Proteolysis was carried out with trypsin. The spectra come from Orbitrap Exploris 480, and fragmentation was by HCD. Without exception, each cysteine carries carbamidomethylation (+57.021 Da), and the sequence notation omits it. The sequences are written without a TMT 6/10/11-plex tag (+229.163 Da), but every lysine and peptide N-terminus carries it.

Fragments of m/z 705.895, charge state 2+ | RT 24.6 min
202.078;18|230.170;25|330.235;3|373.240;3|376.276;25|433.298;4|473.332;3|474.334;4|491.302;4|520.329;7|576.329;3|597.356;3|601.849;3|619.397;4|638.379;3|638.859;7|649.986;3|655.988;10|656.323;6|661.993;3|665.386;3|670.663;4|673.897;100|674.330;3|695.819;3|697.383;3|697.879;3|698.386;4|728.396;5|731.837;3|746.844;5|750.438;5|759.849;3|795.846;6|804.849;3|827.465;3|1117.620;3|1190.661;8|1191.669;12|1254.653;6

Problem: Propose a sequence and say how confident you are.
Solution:
  GNM(+15.99)LMVSGK - very strong

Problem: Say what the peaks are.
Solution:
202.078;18 n/a|230.170;25 whole tag|330.235;3 n/a|373.240;3 a2|376.276;25 y1|433.298;4 y2|473.332;3 n/a|474.334;4 n/a|491.302;4 n/a|520.329;7 y3|576.329;3 n/a|597.356;3 b4-CH4SO|601.849;3 n/a|619.397;4 y4|638.379;3 n/a|638.859;7 n/a|649.986;3 n/a|655.988;10 n/a|656.323;6 n/a|661.993;3 n/a|665.386;3 n/a|670.663;4 n/a|673.897;100 prec-CH4SO²⁺|674.330;3 n/a|695.819;3 n/a|697.383;3 prec-NH3²⁺|697.879;3 prec-NH3²⁺ iso1|698.386;4 prec-NH3²⁺ iso2|728.396;5 b5-CH4SO|731.837;3 n/a|746.844;5 n/a|750.438;5 y5|759.849;3 n/a|795.846;6 n/a|804.849;3 n/a|827.465;3 b6-CH4SO|1117.620;3 n/a|1190.661;8 n/a|1191.669;12 n/a|1254.653;6 n/a

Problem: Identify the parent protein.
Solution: Hemin ABC transporter substrate-binding protein (EG352_22335, A0A4U8VUH8, Chryseobacterium indologenes), residues 181 to 189; number of other genes with the same peptide: 4.

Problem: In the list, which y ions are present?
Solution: y1, y2, y3, y4 and y5.

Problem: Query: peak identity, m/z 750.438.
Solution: m/z 750.438 corresponds to y5, i.e. the last 5 residues (MVSGK), charge 1+.

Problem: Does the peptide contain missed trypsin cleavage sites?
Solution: None.